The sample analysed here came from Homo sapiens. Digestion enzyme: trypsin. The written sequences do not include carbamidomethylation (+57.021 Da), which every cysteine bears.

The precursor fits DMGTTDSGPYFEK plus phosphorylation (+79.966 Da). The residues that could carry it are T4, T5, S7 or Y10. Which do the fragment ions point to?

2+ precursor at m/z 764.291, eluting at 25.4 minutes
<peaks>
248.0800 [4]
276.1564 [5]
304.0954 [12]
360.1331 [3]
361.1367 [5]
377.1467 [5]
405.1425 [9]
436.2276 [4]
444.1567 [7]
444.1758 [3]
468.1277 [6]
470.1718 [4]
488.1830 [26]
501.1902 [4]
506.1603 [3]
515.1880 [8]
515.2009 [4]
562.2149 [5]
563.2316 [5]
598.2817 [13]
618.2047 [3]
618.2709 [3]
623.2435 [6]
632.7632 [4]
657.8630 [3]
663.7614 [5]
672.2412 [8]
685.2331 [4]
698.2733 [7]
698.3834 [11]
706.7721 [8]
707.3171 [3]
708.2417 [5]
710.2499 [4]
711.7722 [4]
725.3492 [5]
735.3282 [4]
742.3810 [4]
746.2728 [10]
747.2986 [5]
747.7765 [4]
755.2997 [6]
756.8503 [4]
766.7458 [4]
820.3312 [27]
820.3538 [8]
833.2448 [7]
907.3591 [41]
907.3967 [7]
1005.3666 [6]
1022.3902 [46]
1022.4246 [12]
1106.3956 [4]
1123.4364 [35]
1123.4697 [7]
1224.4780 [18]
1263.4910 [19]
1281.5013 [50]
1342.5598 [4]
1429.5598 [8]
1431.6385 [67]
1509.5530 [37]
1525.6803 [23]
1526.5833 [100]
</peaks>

What is seen for b7 at 708.2417 and y6 at 820.3312 fits Y10 and does not fit S7. ion(s): y6 at 820.3312, y7 at 907.3591 and y8 at 1022.3902 | fits: Y10 | does not fit: T5. For y7 at 907.3591, y8 at 1022.3902 and y9 at 1123.4364, Y10 gives a match and placement on T4 gives none. The site is Y10, that is, DMGTTDSGPY[Phospho]FEK.

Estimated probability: 0.99
Ions assigned:
276.16 → y2
304.10 → b3
361.14 → internal-TDSG
377.15 → a4
405.14 → b4
488.18 → b5-H2O
562.21 → y9(2+)
698.27 → y12-NH3(2+)
706.77 → y12(2+)
708.24 → b7
746.27 → y5-NH3
820.33 → y6
907.36 → y7
1005.37 → y8-NH3
1022.39 → y8
1106.40 → y9-NH3
1123.44 → y9
1224.48 → y10
1263.49 → y11-H2O
1281.50 → y11